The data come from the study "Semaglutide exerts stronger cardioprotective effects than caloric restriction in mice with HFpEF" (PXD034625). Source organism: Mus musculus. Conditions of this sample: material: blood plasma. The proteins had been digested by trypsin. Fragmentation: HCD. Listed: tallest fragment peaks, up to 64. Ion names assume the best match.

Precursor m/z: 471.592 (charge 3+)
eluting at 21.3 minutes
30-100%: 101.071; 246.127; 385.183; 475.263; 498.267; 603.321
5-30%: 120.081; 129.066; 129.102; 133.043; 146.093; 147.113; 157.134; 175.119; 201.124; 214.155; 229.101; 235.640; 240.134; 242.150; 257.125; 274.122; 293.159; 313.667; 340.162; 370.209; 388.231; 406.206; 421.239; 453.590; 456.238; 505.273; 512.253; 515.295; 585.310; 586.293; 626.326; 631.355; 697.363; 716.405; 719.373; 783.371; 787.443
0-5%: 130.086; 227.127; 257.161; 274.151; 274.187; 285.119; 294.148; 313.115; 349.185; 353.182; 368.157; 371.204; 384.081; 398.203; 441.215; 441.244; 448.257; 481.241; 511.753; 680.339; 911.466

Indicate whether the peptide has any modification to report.
Yes, carbamidomethylation on the N-terminus.

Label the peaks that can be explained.
101.07  a1
129.07  b1
175.12  y1
214.16  int(QI-CO)
242.15  int(QI)
257.13  b2
257.16  y2-NH3
274.19  y2
293.16  y5-H2O^2
368.16  b3-NH3
370.21  int(QQI)
371.20  y3-NH3
385.18  b3
388.23  y3
441.24  int(QIQA)
475.26  y4
481.24  b4-NH3
498.27  b4
585.31  y5-H2O
586.29  y5-NH3
603.32  y5
626.33  b5
680.34  b6-NH3
697.36  b6
716.41  y6
787.44  y7

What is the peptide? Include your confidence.
[+57.0215]-AQQIQALQSNVR - 90%

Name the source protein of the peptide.
Fibrinogen alpha chain (Fga, E9PV24), residues 150 to 161.

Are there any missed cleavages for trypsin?
Zero.